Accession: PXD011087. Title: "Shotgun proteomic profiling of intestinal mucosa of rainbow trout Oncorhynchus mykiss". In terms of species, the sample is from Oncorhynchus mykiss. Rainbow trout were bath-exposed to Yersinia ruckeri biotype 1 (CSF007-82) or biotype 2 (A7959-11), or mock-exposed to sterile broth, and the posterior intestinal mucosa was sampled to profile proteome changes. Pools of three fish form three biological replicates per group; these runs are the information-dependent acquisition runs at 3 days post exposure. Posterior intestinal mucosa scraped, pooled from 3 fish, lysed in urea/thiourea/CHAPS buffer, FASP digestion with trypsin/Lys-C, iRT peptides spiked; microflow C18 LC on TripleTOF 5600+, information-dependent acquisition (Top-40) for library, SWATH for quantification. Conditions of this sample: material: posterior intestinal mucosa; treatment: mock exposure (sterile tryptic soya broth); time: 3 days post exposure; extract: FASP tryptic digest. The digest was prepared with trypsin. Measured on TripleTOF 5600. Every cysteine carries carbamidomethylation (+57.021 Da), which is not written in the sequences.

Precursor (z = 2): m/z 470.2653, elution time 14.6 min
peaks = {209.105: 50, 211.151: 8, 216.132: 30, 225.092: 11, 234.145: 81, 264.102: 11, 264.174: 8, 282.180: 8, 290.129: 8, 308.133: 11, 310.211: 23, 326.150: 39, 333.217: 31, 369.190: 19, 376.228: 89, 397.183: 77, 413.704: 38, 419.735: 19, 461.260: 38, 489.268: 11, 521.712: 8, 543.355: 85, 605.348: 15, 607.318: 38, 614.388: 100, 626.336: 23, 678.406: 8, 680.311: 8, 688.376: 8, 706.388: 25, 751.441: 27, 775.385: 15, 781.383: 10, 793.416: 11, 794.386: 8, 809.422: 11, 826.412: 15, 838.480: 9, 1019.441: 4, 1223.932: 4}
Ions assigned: 234.145 [y(2) +SK], 333.217 [y(3) +V], 543.355 [y(5) +PI], 614.388 [y(6) +A], 751.441 [y(7) +H], 376.228 [y(7)(2+)], 838.480 [y(8) +S], 419.735 [y(8)(2+)], 326.150 [b(3) +TSH], 397.183 [b(4) +A], 607.318 [b(6) +PI], 706.388 [b(7) +V], 793.416 [b(8) +S], 216.132 [y(2)-H2O], 308.133 [b(3)-H2O], 688.376 [b(7)-H2O], 369.190 [a(4)], 461.260 [precursor-H2O(2+)], 209.105 [int HA], 282.180 [int API], 310.211 [int PIV]
Assignment: TSHAPIVSK (confidence 0.99)
PTMs: none; Elemental formula: C41H70N12O13; Calculated mass: 938.5185 Da; Share of listed intensity explained: 79%; Backbone bonds with an ion: 7 of 8; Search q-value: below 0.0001; Residues whose order the peaks leave open: P5-I6